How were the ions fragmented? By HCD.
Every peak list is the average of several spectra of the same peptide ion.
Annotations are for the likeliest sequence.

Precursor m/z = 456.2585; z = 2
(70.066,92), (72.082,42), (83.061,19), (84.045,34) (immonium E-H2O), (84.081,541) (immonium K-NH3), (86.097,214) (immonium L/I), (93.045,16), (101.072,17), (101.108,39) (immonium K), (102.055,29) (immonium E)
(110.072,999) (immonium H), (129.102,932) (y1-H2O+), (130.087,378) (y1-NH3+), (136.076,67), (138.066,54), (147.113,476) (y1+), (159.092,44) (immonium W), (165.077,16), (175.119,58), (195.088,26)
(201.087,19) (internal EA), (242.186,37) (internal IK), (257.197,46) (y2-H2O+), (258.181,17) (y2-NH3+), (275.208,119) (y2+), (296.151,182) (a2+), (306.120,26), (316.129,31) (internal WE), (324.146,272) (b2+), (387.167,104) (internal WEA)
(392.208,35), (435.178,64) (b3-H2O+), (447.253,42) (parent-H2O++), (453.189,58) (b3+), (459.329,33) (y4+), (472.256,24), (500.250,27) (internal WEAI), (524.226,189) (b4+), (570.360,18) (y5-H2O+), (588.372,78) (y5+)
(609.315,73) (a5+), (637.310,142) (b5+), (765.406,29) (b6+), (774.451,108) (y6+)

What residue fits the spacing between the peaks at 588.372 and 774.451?
The gap is 186.079, which matches tryptophan (W), residue mass 186.079.

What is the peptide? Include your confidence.
HWEAIKK [0.99]

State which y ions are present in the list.
y1, y2, y4, y5 and y6.

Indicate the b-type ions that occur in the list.
b2, b3, b4, b5 and b6.